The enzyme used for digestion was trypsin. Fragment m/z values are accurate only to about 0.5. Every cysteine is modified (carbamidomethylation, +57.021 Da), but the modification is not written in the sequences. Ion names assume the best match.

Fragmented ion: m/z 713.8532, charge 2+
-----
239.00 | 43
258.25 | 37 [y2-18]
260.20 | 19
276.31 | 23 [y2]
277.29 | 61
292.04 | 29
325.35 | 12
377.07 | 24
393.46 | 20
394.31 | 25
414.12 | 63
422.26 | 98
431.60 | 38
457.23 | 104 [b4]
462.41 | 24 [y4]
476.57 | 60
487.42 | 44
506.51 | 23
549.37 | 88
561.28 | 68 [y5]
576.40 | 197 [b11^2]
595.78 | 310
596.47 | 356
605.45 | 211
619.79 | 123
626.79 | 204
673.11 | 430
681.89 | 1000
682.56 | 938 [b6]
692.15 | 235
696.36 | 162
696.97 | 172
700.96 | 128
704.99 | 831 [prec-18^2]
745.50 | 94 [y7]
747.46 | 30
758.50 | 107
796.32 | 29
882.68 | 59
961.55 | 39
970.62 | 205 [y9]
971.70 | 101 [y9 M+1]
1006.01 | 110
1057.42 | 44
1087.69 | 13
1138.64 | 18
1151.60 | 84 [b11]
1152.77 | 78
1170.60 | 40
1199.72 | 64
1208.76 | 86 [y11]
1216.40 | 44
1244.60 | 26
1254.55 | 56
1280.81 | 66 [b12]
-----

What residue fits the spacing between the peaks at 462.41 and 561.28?
Observed difference: 98.87. Matching residue: valine (V). Residue mass: 99.07.

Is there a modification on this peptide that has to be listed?
Yes. Mods: oxidation on M2.

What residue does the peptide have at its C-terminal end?
It is lysine (K).

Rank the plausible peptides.
AM[+15.9949]HTPKPSVGEEK
Confidence in the match: 99%